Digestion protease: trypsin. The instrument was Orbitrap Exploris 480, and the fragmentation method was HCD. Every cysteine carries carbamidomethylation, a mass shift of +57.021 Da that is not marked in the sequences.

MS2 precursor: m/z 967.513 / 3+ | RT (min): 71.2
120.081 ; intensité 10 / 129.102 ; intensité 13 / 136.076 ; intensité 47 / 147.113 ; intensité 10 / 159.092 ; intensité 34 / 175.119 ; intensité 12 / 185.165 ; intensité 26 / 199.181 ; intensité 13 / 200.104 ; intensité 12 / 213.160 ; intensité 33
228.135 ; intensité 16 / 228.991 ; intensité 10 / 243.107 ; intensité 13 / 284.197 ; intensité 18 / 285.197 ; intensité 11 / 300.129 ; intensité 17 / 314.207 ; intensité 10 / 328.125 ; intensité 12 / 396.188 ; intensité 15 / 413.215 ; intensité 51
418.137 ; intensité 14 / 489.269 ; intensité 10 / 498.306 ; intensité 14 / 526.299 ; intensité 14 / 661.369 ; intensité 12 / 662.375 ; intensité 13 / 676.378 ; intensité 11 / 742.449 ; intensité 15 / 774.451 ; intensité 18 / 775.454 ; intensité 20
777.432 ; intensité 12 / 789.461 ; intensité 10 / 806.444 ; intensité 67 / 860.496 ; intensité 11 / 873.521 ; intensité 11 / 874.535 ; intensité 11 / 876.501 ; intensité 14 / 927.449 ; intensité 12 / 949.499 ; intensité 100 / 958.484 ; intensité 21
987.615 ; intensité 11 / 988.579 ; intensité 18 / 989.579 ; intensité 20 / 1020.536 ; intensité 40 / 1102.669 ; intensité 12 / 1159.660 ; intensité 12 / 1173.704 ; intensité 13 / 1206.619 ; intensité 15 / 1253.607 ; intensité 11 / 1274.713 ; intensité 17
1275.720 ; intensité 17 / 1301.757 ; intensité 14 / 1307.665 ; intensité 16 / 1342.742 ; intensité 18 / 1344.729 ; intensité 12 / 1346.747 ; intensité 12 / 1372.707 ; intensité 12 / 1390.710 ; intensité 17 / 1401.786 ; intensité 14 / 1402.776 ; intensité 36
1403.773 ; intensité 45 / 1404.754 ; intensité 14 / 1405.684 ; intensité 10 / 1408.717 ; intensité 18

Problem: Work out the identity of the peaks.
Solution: [(129.102, "y1-H2O"), (136.076, "Y immonium"), (147.113, "y1"), (159.092, "W immonium"), (185.165, "a2"), (213.160, "b2"), (314.207, "b3"), (489.269, "y4"), (777.432, "b8"), (876.501, "b9"), (949.499, "y8"), (989.579, "b10"), (1020.536, "y9"), (1102.669, "b11"), (1173.704, "b12"), (1206.619, "y10"), (1301.757, "b13"), (1307.665, "y11")]

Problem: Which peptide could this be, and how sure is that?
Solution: VLTPAASHVILAQYETWAPSYLNVEK
How sure: near certain

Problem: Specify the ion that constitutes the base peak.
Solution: The ion y8 accounts for m/z 949.499: the last 8 residues (PSYLNVEK), charge 1+.